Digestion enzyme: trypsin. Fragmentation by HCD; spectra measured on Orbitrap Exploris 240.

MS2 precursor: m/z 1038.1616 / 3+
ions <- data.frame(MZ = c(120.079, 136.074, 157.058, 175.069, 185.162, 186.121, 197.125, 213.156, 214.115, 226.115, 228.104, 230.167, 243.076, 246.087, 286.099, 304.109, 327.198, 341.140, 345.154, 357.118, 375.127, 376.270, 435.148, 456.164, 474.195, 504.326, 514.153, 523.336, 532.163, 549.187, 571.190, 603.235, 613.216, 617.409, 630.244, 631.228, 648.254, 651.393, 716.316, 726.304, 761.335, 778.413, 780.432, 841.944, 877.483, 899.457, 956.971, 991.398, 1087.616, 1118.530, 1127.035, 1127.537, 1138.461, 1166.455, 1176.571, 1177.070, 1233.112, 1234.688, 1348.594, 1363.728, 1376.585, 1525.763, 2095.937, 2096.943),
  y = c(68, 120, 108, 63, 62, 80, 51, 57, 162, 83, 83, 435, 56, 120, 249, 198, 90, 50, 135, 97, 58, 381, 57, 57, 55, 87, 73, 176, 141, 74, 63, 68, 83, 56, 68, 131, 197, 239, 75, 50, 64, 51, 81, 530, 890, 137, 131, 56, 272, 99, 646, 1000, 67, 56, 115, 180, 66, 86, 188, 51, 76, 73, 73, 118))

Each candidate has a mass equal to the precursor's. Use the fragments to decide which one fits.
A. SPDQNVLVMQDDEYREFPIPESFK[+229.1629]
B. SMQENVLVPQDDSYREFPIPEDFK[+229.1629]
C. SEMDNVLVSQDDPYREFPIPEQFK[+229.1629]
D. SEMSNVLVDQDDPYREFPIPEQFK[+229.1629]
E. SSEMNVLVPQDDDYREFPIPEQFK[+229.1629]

Best fit: E
Matched b and y ions per candidate: 2 for A, 2 for B, 10 for C, 17 for D and 20 for E.

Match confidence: confident
Fragment matches:
- 1127.537: y(16)++ iso1
- 877.483: y(5)
- 1127.035: y(16)++
- 841.944: y(11)++
- 230.167: cleaved tag
- 376.270: y(1)
- 1087.616: y(7)
- 286.099: b(3)-H2O
- 651.393: y(3)
- 304.109: b(3)
- 648.254: b(6)
- 1177.070: y(17)++ iso1
- 523.336: y(2)
- 214.115: int NV
- 532.163: b(5)-NH3
- 899.457: y(12)++
- 345.154: int MNV
- 956.971: y(13)++
- 631.228: b(6)-NH3
- 136.074: immonium Y
- 246.087: int MN
- 1176.571: y(17)++
- 157.058: b(2)-H2O
- 1118.530: y(16)-NH3++
- 357.118: int EMN-H2O
- 327.198: int NVL
- 1234.688: y(8)
- 226.115: int PQ
- 780.432: y(4)
- 186.121: int NV-CO
- 549.187: b(5)
- 630.244: b(6)-H2O
- 120.079: immonium F
- 1233.112: y(18)++
- 761.335: b(7)
- 571.190: int PQDDD
- 175.069: b(2)
- 185.162: int VL-CO
- 375.127: int EMN
- 456.164: int PQDD
- 213.156: int VL
- 435.148: b(4)
- 474.195: int EMNV
- 1363.728: y(9)
- 197.125: int VP
- 341.140: int PQD